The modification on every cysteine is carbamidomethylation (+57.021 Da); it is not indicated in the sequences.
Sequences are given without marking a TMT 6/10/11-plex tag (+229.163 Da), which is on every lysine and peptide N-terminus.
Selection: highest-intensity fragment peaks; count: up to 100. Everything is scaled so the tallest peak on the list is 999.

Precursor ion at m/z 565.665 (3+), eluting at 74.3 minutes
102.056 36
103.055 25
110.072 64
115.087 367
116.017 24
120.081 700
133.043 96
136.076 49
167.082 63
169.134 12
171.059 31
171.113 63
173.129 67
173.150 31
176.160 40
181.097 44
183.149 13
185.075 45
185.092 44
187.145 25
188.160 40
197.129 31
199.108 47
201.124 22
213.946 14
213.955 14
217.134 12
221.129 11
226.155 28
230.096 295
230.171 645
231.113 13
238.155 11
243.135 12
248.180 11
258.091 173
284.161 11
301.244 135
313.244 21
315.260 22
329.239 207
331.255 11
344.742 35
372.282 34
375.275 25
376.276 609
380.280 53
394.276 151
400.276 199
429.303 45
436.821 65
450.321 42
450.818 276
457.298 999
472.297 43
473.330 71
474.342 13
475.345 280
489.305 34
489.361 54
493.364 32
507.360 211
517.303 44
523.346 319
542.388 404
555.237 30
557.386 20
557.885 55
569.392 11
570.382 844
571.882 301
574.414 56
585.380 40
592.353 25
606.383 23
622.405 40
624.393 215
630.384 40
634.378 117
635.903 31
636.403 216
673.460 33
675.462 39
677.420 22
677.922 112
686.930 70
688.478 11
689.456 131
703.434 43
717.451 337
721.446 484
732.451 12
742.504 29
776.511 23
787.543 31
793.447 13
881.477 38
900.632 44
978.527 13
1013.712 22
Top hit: VAGIFPCPTFK
Confidence in the match: 0.99
Could also be: none
Formula: C75[13C]8H129N15[15N]2O18S
Monoisotopic mass: 1693.9631 Da
Matched intensity: 64%
Organism: Mus musculus
Order not fixed by the main ion series: none
Marked peaks:
* 457.30 = b3
* 570.38 = b4
* 120.08 = imm(F)
* 230.17 = intact tag
* 376.28 = y1
* 721.45 = y4
* 542.39 = a4
* 717.45 = b5
* 523.35 = y2
* 230.10 = internal PC-28
* 624.39 = y3
* 329.24 = b1
* 400.28 = b2
* 258.09 = internal PC
* 301.24 = a1
* 689.46 = a5
* 133.04 = imm(C(cam))
* 171.11 = internal GI
* 199.11 = internal PT
* 429.30 = a3
* 181.10 = internal PT-18
* 703.43 = y4-18
* 881.48 = y5
* 372.28 = a2
* 606.38 = y3-18
* 978.53 = y6

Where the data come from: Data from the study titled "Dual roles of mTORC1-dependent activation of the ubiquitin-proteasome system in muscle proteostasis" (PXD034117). The analysed material came from Mus musculus. Experimental condition: material: skeletal muscle. Proteolysis: trypsin. Spectra were acquired on Q Exactive HF.